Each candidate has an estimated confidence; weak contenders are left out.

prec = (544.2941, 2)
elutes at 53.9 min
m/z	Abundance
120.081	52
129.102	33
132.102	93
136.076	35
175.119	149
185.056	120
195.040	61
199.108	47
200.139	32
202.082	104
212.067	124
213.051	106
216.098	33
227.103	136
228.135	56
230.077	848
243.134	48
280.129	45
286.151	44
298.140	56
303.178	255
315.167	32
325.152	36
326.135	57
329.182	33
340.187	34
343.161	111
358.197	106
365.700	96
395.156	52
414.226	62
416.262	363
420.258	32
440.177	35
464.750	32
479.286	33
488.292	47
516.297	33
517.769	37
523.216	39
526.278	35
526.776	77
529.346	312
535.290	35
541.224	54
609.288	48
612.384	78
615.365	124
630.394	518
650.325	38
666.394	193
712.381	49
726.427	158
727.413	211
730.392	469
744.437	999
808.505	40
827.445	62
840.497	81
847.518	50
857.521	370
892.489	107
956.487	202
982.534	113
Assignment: VM[+15.9949]RIVDPEI [99%]
Modifications: oxidation on M2
Chemical formula: C47H82N12O15S
Calculated monoisotopic mass: 1086.5743 Da
Precursor mass error: -0.6 ppm
Explained intensity: 21%
Bond coverage: 5 of 8
Source protein: Cleavage stimulation factor subunit 2 (CSTF2, P33240)
Ion assignments:
| m/z | ion |
|---|---|
| 132.102 | y1 |
| 358.197 | y3 |
| 516.297 | b4 |
| 615.365 | b5 |
| 730.392 | b6 |
| 365.700 | b6^2 |
| 827.445 | b7 |
| 414.226 | b7^2 |
| 956.487 | b8 |
| 243.134 | y2-18 |
| 340.187 | y3-18 |
| 666.394 | b6-64 |
| 712.381 | b6-18 |
| 892.489 | b8-64 |
| 535.290 | precursor-18^2 |

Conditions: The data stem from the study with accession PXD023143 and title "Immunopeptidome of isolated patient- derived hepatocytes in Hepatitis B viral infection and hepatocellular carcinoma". The material is from Homo sapiens. Sample details: extract: HLA-I bound peptides (immunoprecipitation). No digest: the peptides were measured without adding a protease. Instrument used: Orbitrap Fusion Lumos. Fragmentation used: HCD.